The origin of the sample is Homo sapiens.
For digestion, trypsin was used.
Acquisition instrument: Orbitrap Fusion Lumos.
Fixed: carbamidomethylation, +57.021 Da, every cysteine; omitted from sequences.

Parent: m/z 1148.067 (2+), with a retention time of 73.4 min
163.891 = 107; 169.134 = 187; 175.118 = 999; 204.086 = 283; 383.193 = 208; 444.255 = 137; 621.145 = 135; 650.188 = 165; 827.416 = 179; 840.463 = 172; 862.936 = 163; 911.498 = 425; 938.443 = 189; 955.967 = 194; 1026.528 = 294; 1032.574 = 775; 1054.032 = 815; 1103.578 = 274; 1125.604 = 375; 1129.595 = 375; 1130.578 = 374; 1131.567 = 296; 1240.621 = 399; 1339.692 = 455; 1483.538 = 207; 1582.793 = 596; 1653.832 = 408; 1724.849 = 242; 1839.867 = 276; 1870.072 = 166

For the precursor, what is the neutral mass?
2294.119 Da [(m/z − 1.00728) × 2].

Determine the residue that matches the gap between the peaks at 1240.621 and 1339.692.
The step is 99.071; valine (V) has residue mass 99.068 and matches it.

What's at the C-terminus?
R, arginine.

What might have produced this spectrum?
TSPVADAAGWVDVDKETLQHR (almost certain)

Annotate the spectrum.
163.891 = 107 ?; 169.134 = 187 ?; 175.118 = 999 y1; 204.086 = 283 ?; 383.193 = 208 internal-PVAD; 444.255 = 137 ?; 621.145 = 135 ?; 650.188 = 165 ?; 827.416 = 179 y14^2; 840.463 = 172 ?; 862.936 = 163 y15^2; 911.498 = 425 y7; 938.443 = 189 ?; 955.967 = 194 y17^2; 1026.528 = 294 y8; 1032.574 = 775 ?; 1054.032 = 815 y19^2; 1103.578 = 274 ?; 1125.604 = 375 y9; 1129.595 = 375 ?; 1130.578 = 374 ?; 1131.567 = 296 ?; 1240.621 = 399 y10; 1339.692 = 455 y11; 1483.538 = 207 ?; 1582.793 = 596 y13; 1653.832 = 408 y14; 1724.849 = 242 y15; 1839.867 = 276 ?; 1870.072 = 166 ?

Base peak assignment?
The annotation at m/z 175.118 is y1, which stands for the last residue (R), charge 1+.